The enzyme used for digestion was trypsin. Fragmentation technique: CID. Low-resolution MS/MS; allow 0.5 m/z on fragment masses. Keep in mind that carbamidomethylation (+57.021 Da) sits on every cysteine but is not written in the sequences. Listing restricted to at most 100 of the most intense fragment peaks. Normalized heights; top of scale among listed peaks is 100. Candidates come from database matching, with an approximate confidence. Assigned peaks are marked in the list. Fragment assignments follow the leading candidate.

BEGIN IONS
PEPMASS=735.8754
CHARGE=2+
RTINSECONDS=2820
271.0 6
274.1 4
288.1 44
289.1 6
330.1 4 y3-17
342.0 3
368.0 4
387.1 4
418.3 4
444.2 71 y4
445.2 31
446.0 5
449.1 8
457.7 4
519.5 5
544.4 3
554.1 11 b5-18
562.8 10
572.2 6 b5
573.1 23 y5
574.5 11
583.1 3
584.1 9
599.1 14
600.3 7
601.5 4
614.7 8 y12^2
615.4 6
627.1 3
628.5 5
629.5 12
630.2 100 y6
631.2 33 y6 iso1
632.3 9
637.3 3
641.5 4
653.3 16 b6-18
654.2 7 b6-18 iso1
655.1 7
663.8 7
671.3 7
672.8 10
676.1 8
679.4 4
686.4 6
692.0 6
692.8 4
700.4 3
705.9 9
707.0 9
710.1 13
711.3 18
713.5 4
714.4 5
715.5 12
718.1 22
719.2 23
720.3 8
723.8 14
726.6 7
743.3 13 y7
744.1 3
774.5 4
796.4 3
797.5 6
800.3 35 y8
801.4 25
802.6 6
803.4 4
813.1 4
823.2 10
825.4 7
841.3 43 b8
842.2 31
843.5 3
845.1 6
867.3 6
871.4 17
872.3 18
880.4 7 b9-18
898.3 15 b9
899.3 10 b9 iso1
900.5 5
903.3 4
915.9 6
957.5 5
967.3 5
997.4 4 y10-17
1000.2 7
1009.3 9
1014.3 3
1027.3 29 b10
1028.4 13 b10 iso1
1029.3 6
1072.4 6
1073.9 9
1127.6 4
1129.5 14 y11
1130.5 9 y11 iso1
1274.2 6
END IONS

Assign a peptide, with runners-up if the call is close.
ELVDDVGIGEPATR
Confidence: very strong, 99%
Other possibilities: n/a

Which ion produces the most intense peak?
m/z 630.2 is identified as y6, representing the last 6 residues (GEPATR), charge 1+.

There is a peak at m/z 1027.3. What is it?
The annotation at m/z 1027.3 is b10, which stands for the first 10 residues (ELVDDVGIGE), charge 1+.

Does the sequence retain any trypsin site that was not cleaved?
It has none.

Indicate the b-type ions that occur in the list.
b5, b8, b9 and b10.